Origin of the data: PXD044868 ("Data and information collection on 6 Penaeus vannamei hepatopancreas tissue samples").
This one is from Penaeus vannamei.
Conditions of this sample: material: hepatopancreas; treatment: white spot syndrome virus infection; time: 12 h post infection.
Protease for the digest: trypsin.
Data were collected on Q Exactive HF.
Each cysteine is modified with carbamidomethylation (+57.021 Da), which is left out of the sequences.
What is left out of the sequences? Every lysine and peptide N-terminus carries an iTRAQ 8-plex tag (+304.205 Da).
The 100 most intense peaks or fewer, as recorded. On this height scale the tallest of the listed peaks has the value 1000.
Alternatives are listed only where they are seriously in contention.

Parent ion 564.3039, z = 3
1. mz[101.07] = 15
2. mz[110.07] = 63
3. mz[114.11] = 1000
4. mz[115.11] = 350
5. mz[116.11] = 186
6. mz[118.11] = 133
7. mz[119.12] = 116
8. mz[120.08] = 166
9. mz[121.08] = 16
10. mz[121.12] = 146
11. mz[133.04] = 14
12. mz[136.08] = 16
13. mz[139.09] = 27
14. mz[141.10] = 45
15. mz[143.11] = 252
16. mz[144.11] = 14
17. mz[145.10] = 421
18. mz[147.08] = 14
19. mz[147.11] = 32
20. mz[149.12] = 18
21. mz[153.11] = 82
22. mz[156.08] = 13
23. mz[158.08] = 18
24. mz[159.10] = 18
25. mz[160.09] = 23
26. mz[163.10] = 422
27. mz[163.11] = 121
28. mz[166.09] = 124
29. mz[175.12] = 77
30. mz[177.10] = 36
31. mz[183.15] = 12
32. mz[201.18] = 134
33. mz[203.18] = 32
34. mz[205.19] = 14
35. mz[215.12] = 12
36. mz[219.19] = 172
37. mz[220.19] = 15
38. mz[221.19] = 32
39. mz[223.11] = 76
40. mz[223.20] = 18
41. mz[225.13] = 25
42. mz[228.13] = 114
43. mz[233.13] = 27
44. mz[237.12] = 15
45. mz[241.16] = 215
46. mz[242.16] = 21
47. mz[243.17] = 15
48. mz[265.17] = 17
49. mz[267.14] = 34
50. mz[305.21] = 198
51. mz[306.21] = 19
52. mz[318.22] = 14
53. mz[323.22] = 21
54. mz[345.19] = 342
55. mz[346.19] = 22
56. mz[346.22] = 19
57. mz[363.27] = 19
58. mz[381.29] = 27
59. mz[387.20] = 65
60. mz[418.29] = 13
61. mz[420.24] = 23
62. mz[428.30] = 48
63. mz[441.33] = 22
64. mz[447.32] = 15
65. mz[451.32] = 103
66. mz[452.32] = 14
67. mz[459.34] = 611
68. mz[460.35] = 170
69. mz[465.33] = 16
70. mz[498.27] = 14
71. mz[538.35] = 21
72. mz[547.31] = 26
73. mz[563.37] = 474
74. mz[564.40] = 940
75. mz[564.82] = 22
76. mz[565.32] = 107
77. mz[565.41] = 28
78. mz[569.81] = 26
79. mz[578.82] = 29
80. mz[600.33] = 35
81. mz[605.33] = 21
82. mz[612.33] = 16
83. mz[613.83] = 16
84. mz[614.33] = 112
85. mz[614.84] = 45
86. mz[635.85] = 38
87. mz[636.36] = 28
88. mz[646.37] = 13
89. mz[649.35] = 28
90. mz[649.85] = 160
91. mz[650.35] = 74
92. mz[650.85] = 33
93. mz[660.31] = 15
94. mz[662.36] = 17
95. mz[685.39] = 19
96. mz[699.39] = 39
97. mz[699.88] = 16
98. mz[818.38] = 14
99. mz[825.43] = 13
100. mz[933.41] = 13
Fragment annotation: 166.09 = y1 | 223.11 = y2 | 420.24 = b1 | 578.82 = b5²⁺ | 614.33 = b6²⁺ | 649.85 = b7²⁺ | 699.39 = b8²⁺ | 498.27 = b3-NH3²⁺ | 569.81 = b5-H2O²⁺ | 605.33 = b6-H2O²⁺ | 133.04 = immonium C(cam) | 305.21 = whole tag | 114.11 = tag reporter | 115.11 = tag reporter | 116.11 = tag reporter | 118.11 = tag reporter | 119.12 = tag reporter | 121.12 = tag reporter | 306.21 = whole tag iso1 | 614.84 = b6²⁺ iso1 | 650.35 = b7²⁺ iso1 | 650.85 = b7²⁺ iso2 | 699.88 = b8²⁺ iso1
Leading candidate: DKCGSAAVAGF (0.90)
Modified residues: only the fixed ones
Theoretical neutral mass: 1689.8970 Da
Mass error: -4.2 ppm
Share of listed intensity explained: 32%
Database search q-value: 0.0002
Source protein: Putative aminopeptidase W07G4.4 (C7M84_016655, A0A3R7M2D5)
Taxon: Penaeus vannamei
Specificity: one end was not made by the enzyme
Order not shown by the fragments: K2-S5